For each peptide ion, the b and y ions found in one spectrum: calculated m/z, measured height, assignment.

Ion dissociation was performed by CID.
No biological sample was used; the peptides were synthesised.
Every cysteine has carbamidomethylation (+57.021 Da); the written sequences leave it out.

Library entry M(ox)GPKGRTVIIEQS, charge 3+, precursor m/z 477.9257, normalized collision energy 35
205.064	2	b2
234.108	20	y2
302.117	1	b3
322.171	4	b6^2
363.151	13	y3
422.229	33	b8^2
430.212	8	b4
473.272	18	y8^2
478.771	11	b9^2
487.233	1	b5
501.783	1	y9^2
535.313	359	b10^2
565.830	2	y10^2
589.319	4	y5
599.834	614	b11^2
614.356	2	y11^2
643.334	5	b6
663.864	999	b12^2
688.388	4	y6
744.382	2	b7
789.435	1	y7
843.451	2	b8
945.536	1	y8
1198.661	1	b11

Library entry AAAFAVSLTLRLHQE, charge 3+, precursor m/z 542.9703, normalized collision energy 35
207.093	1	y3^2
214.119	46	b3
276.119	13	y2
361.187	47	b4
398.227	29	y6^2
413.178	38	y3
432.224	64	b5
448.751	34	y7^2
505.293	91	y8^2
526.262	99	y4
531.293	134	b6
548.809	24	y9^2
551.324	12	b11^2
598.343	159	y10^2
607.866	18	b12^2
618.325	34	b7
633.862	314	y11^2
676.396	29	b13^2
682.363	45	y5
707.396	282	y12^2
731.409	42	b8
740.425	144	b14^2
742.915	999	y13^2
778.433	39	y14^2
795.447	6	y6
832.456	6	b9
896.495	11	y7
945.540	2	b10
1009.579	2	y8
1096.611	2	y9
1101.641	1	b11
1195.679	1	y10
1214.726	1	b12

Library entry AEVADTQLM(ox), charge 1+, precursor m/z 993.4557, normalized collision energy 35
279.137	16	y2
300.155	17	b3
371.193	32	b4
407.196	103	y3
486.219	67	b5
508.244	149	y4
587.267	120	b6
623.271	100	y5
694.308	175	y6
715.326	426	b7
793.376	270	y7
828.410	999	b8
922.419	7	y8

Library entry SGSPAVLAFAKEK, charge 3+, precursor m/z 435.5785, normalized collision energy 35
138.581	1	y2^2
145.061	72	b2
147.113	10	y1
232.093	90	b3
238.147	16	y4^2
276.155	5	y2
311.682	17	y5^2
329.146	4	b4
347.200	20	y6^2
400.183	32	b5
403.742	24	y7^2
404.250	35	y3
453.276	50	y8^2
475.287	18	y4
488.795	61	y9^2
515.290	12	b11^2
537.321	999	y10^2
579.811	25	b12^2
580.837	361	y11^2
609.348	224	y12^2
612.335	10	b7
622.356	27	y5
683.372	10	b8
693.393	19	y6
806.477	6	y7
830.441	1	b9
905.545	2	y8
976.583	1	y9
1029.573	1	b11